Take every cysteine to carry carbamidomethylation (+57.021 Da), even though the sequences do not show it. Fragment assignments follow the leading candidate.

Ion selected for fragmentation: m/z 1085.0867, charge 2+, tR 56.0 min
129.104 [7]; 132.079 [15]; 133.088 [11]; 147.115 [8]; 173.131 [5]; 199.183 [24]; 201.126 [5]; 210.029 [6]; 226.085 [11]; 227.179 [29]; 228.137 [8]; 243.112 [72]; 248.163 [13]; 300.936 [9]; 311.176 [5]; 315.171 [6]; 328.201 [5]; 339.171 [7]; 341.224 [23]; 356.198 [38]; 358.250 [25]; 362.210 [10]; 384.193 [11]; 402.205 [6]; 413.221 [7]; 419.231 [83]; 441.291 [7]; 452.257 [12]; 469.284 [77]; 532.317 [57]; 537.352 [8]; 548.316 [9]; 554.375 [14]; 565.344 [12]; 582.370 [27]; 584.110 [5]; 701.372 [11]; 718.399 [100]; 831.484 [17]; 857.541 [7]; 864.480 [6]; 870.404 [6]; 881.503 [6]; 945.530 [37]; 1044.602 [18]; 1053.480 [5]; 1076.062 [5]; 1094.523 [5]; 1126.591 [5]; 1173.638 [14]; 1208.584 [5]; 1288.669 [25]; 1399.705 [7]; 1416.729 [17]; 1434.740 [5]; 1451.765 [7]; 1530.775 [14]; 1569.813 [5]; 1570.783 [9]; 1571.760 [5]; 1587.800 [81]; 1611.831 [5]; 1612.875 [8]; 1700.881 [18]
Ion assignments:
ion	m/z
y1	147.115
y2	248.163
y3	362.210
y4	419.231
y5	532.317
y6	718.399
y7	831.484
y8	945.530
y9	1044.602
y10	1173.638
y11	1288.669
y12	1416.729
y13	1530.775
y14	1587.800
y15	1700.881
b2	227.179
b3	341.224
b4	469.284
b5	582.370
b8	881.503
b13	1451.765
y1-18	129.104
y4-17	402.205
y6-17	701.372
y12-17	1399.705
y14-17	1570.783
b4-17	452.257
b5-17	565.344
b13-17	1434.740
a2	199.183
a4	441.291
a5	554.375
internal IN	228.137
internal NQ	243.112
internal INQ	356.198
internal NQIG	413.221
Best match: LINQIGNQDEVNIWLGNTK
Estimated confidence: 99%
Precursor error: +16.7 ppm; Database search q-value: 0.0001; Residues whose order the peaks leave open: none

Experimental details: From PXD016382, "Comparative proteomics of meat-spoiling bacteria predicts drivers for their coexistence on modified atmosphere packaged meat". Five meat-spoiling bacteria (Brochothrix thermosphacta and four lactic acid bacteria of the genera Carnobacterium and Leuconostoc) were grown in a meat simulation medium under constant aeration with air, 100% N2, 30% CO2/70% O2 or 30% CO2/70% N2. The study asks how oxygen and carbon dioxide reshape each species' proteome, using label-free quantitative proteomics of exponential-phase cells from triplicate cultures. Sample details: material: bacterial cells; medium: meat simulation medium; time: exponential growth phase. The enzyme used for digestion was trypsin. Fragmentation was carried out by HCD, with Q Exactive HF-X as the instrument.